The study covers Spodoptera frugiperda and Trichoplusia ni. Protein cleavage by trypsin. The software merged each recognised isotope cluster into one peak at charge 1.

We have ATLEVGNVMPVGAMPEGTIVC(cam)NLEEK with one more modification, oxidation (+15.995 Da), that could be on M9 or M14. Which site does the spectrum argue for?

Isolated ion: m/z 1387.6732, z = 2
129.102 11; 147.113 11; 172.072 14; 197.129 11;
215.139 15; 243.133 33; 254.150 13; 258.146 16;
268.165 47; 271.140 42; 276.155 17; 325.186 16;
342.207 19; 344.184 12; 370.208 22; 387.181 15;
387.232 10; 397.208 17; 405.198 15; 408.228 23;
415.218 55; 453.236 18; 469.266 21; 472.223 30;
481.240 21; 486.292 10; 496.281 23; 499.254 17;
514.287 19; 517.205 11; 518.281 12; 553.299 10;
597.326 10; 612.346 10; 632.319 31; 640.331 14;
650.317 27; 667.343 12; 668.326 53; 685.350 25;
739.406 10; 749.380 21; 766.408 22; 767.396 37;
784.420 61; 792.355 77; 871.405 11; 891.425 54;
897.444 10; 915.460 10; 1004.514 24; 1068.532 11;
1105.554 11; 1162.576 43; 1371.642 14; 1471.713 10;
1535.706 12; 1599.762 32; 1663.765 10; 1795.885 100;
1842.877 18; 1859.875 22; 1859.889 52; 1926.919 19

Evidence: b9 at 915.460, y13 at 1535.706 and y17 at 1859.889. Fits M14. Does not fit M9. Localized to M14: ATLEVGNVMPVGAM(ox)PEGTIVC(cam)NLEEK.

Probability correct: 99%
Peaks accounted for: 1795.885 = y17-CH4SO; 792.355 = y6; 784.420 = b8; 415.218 = b4; 891.425 = y7; 668.326 = b7-NH3; 1859.889 = y17; 268.165 = b3-H2O; 1162.576 = y10; 271.140 = internal VGN; 767.396 = b8-NH3; 243.133 = internal LE; 1599.762 = y15-CH4SO; 632.319 = y5; 472.223 = internal PVGAM(ox); 685.350 = b7; 1004.514 = y8; 496.281 = b5-H2O; 370.208 = internal VGNV; 766.408 = b8-H2O; 514.287 = b5; 1926.919 = y18-CH4SO; 397.208 = b4-H2O; 276.155 = y2; 325.186 = internal PVGA; 258.146 = y2-H2O; 405.198 = y3; 215.139 = internal TL; 1371.642 = y12-NH3; 172.072 = internal GN; 254.150 = internal PVG; 518.281 = y4; 667.343 = b7-H2O; 344.184 = internal TLE; 1535.706 = y13; 147.113 = y1; 517.205 = internal C(cam)NLE; 129.102 = y1-H2O; 197.129 = internal PV; 1105.554 = y9; 915.460 = b9; 897.444 = b9-H2O; 1663.765 = y15; 597.326 = internal PEGTIV; 486.292 = a5; 553.299 = b6-H2O; 1471.713 = y13-CH4SO